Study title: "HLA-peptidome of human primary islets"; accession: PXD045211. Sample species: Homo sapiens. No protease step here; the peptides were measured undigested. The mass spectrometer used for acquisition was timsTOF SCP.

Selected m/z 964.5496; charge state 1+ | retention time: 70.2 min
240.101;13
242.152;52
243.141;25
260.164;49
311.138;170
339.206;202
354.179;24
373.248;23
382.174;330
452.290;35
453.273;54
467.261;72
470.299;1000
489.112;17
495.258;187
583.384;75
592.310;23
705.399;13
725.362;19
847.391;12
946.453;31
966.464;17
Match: [Gln->pyro-Glu]-QQAAIPIQI (0.99)
Modifications: cyclisation to pyroglutamate on the N-terminus
Elemental formula: C44H73N11O13
Calculated monoisotopic mass: 963.5389 Da
Intensity explained: 95%
Bonds covered: 6 of 8
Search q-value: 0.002
Source protein: Large proline-rich protein BAG6 (BAG6, P46379)
Residues: 371-379
Species: Homo sapiens
Measured neutral mass: 963.542 Da
Order not fixed by the main ion series: Q1-Q2, Q8-I9
What each peak is: 240.101 b2+; 242.152 y2-H2O+; 260.164 y2+; 311.138 b3+; 339.206 int PIQ; 354.179 a4+; 373.248 y3+; 382.174 b4+; 452.290 y4-H2O+; 453.273 y4-NH3+; 467.261 a5+; 470.299 y4+; 495.258 b5+; 583.384 y5+; 592.310 b6+; 705.399 b7+